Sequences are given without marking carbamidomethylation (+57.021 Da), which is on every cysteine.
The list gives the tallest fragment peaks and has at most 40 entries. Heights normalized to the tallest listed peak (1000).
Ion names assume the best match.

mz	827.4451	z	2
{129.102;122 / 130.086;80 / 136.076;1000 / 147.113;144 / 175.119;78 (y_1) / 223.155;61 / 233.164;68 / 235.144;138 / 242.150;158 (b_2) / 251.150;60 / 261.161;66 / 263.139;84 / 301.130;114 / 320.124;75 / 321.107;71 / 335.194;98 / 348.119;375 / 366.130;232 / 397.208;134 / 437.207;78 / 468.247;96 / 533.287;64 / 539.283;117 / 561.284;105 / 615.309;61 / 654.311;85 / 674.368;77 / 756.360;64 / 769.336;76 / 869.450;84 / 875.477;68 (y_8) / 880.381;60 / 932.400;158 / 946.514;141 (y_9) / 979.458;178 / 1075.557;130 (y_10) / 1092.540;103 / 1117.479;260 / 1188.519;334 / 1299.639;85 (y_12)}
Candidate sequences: {"LQISHEAAACITALR": 0.90}
Molecular formula: C70H120N22O22S; Matched intensity: 12%; Cleavages seen: 6 of 14; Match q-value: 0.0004; Taxon: Mus musculus

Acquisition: The origin of the sample is Mus musculus. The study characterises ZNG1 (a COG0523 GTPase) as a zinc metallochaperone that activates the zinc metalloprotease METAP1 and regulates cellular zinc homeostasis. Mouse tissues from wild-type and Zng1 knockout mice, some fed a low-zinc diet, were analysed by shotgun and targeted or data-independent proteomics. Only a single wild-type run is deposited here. Sample conditions: genotype: wild type. The peptides come from proteins digested with trypsin. For these spectra the fragmentation method was HCD.